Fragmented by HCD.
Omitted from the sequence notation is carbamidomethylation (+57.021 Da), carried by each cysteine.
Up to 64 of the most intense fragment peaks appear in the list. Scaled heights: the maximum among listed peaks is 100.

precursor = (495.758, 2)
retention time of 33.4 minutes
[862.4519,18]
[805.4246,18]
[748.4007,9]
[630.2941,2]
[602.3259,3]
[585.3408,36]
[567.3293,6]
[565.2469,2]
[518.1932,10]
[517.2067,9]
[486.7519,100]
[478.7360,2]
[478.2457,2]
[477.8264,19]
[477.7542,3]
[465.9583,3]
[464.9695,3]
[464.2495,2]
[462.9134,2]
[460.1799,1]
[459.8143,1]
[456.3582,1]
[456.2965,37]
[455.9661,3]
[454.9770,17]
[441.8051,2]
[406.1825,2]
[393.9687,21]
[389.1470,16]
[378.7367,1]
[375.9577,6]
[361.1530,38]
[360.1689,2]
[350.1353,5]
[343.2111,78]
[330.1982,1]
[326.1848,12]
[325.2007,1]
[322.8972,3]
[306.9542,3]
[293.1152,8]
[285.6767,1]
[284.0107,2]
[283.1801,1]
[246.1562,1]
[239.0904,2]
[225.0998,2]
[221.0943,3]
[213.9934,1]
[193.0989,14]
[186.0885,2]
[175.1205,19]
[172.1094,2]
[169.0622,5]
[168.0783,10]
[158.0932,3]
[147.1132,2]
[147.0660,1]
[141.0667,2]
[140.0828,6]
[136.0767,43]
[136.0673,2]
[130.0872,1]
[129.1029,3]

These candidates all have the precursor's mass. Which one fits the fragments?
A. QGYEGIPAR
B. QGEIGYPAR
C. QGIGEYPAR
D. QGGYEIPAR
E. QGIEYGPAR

Candidate D.

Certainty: very strong
Labelled peaks: {"136.0767": "Imm-Y", "158.0932": "a2", "168.0783": "b2-H2O", "169.0622": "b2-NH3", "175.1205": "y1", "186.0885": "b2", "193.0989": "internal GY-CO", "221.0943": "internal GY", "225.0998": "b3-H2O", "246.1562": "y2", "293.1152": "internal YE", "325.2007": "y3-H2O", "326.1848": "y3-NH3", "343.2111": "y3", "350.1353": "internal GYE", "389.1470": "b4-NH3", "456.2965": "y4", "486.7519": "prec-H2O^2+", "517.2067": "b5-H2O", "518.1932": "b5-NH3", "567.3293": "y5-H2O", "585.3408": "y5", "630.2941": "b6-H2O", "748.4007": "y6", "805.4246": "y7", "862.4519": "y8"}